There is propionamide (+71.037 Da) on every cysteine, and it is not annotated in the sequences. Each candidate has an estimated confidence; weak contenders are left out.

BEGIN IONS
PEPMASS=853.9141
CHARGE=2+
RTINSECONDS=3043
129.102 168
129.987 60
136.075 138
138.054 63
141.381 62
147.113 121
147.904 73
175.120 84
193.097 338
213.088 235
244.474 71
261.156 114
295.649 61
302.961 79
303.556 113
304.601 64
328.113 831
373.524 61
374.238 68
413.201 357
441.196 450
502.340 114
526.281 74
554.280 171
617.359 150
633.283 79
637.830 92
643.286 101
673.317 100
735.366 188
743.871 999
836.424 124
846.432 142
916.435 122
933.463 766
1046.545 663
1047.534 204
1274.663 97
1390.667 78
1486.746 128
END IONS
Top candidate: GYPDDIISNDDKLNK
Match confidence: high
Next best: none
Modifications: none | Precursor error: -1.3 ppm | Share of listed intensity explained: 76% | Measured neutral mass: 1705.814 Da | Termini: one end was not made by the enzyme | Residues the ladder does not order: G1-Y2, P3-D4, D5-I6, N9-D10
What each peak is: y1-H2O 129.102, immonium Y 136.075, y1 147.113, a2 193.097, internal-PD 213.088, y2 261.156, internal-PDD 328.113, y3 374.238, internal-PDDI 441.196, y4 502.340, internal-PDDII 554.280, y5 617.359, y11^2+ 637.830, y13-NH3^2+ 735.366, y13^2+ 743.871, y7 846.432, y8-NH3 916.435, y8 933.463, y9 1046.545, y11 1274.663, y13 1486.746

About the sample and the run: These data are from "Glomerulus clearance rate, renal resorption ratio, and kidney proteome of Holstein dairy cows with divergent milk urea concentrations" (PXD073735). Source species: Bos taurus. Conditions of this sample: strain: German Holstein; material: kidney cortex and medulla; medium: total mixed ration, 15% crude protein. The digestion used trypsin. MS used: Q Exactive HF.